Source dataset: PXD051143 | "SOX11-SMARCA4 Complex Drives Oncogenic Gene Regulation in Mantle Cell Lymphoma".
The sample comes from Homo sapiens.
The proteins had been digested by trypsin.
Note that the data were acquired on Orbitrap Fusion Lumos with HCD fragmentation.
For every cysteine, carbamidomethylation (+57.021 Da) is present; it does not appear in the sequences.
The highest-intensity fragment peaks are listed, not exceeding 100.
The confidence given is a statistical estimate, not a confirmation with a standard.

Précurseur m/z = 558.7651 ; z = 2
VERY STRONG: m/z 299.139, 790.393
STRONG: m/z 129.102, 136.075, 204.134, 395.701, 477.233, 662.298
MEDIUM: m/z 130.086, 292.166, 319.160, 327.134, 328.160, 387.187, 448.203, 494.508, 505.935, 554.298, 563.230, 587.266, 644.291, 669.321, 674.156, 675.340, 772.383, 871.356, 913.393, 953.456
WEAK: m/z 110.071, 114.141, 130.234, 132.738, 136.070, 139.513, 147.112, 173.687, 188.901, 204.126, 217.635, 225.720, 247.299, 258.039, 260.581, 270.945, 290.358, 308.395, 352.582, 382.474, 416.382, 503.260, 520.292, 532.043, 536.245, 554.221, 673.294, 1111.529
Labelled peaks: 147.112 = y(1) +K, 204.134 = y(2) +G, 319.160 = y(3) +N(deam), 448.203 = y(4) +E, 563.230 = y(5) +D, 662.298 = y(6) +V, 790.393 = y(7) +K, 395.701 = y(7) 2+, 953.456 = y(8) +Y, 477.233 = y(8) 2+, 327.134 = b(2) +YY, 554.298 = b(4) +KV, 669.321 = b(5) +D, 913.393 = b(7) +EN(deam), 129.102 = y(1)-H2O, 130.086 = y(1)-NH3, 644.291 = y(6)-H2O, 772.383 = y(7)-H2O, 387.187 = y(7)-NH3 2+, 299.139 = a(2), 292.166 = int YK, 136.075 = Imm-Y
What it could be:
1) YYKVDEN(deam)GK (99%)
Molecular formula: C50H73N11O18
Mass error: +1.9 ppm
Explained intensity: 77%
Bonds covered: 8 of 8
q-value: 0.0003
Protein: Ubiquitin-ribosomal protein eS31 fusion protein (RPS27A, P62979)
Neutral mass: 1115.516 Da
Stretches of unproven order: none